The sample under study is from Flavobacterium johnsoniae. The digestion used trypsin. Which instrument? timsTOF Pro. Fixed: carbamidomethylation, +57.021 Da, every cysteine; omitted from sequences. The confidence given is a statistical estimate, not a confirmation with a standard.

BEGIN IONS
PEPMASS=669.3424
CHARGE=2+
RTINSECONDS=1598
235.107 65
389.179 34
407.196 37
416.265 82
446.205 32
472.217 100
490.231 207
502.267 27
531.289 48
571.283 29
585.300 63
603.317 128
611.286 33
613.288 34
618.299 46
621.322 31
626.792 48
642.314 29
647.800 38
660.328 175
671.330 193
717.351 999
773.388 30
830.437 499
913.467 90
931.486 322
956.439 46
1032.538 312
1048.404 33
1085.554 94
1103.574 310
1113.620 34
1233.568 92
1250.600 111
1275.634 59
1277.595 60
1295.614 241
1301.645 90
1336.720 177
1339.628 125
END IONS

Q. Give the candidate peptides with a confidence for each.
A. AYATTIGEDIQR
Match confidence: 0.99
Also possible: none

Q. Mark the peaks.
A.
- y6, 717.351
- y7, 830.437
- y8, 931.486
- y9, 1032.538
- y10, 1103.574
- b5-H2O, 490.231
- y5, 660.328
- b6-H2O, 603.317
- y10-H2O, 1085.554
- y8-H2O, 913.467
- y3, 416.265
- b2, 235.107
- y4, 531.289
- b4, 407.196
- b4-H2O, 389.179
- b6, 621.322
- y5-H2O, 642.314